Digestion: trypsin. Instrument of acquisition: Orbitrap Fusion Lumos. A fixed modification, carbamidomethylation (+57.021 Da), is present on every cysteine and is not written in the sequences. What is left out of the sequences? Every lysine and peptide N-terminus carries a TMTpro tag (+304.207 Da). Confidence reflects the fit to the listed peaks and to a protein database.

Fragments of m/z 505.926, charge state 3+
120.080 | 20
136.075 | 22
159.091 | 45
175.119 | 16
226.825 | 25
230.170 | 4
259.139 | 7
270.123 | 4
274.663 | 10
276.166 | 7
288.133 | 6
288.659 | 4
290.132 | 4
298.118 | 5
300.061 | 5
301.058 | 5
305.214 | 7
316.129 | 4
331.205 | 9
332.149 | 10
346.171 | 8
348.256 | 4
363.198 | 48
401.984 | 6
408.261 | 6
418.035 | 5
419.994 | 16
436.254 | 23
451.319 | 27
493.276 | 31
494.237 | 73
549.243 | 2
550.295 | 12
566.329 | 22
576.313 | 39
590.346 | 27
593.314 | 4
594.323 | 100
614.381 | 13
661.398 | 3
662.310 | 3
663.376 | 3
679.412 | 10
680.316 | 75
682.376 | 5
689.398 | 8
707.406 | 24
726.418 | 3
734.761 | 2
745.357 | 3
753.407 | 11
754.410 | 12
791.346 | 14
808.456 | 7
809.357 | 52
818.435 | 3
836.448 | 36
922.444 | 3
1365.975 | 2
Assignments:
m/z 594.323: b3
m/z 680.316: y5
m/z 494.237: y4
m/z 809.357: y6
m/z 363.198: y3
m/z 159.091: Imm-W
m/z 576.313: b3-H2O
m/z 836.448: b5
m/z 493.276: b2
m/z 707.406: b4
m/z 436.254: b1
m/z 566.329: a3
m/z 175.119: y1
m/z 791.346: y6-H2O
m/z 679.412: a4
m/z 332.149: y5-NH3++
m/z 346.171: y3-NH3
m/z 689.398: b4-H2O
m/z 259.139: y2-NH3
m/z 276.166: y2
m/z 305.214: cleaved tag
m/z 808.456: a5
m/z 288.133: int EW-CO
m/z 408.261: a1
m/z 298.118: int EW-H2O
m/z 316.129: int EW
m/z 818.435: b5-H2O
m/z 662.310: y5-H2O
m/z 922.444: y7
Suggested sequence: MGTIEWMSTR (very high, 99%)
PTMs: only the fixed ones | Molecular formula: C59[13C]7H107N15[15N]2O19S2 | Calculated monoisotopic mass: 1514.7546 Da | Share of listed intensity explained: 72% | Bonds covered: 9 of 9 | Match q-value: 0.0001 | Observed mass: 1514.756 Da